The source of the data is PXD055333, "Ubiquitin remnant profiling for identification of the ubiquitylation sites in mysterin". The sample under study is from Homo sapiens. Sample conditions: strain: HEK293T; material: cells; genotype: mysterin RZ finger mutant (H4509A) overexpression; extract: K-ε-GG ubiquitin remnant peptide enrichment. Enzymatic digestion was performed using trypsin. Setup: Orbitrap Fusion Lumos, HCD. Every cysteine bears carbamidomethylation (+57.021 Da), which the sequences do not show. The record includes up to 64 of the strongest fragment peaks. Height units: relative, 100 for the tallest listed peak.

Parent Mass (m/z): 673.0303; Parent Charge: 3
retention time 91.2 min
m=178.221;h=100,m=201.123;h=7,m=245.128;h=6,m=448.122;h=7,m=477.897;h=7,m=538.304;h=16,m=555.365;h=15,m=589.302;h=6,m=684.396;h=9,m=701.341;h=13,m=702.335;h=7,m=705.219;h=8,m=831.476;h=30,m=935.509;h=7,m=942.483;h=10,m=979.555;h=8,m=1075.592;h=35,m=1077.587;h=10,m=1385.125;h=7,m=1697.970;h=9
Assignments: 555.365: y5, 684.396: y6, 831.476: y7, 1075.592: y9, 538.304: y9^2, 701.341: b5, 942.483: b7, 245.128: internal PF
Likeliest peptide: LK[GG]DETLQPFFEGLLPR
Estimated probability: 90%
Not ruled out: n/a
Elemental formula: C93H145N23O27
Calculated mass: 2016.0680 Da
Precursor error: +0.5 ppm
Share of listed intensity explained: 42%
Bonds covered: 5 of 15
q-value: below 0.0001
From protein: Pre-mRNA-splicing factor CWC22 homolog (CWC22, Q9HCG8)
Location: 603-618
Order taken from the database: L1-T5, L6-Q7, P8-F9, G12-R16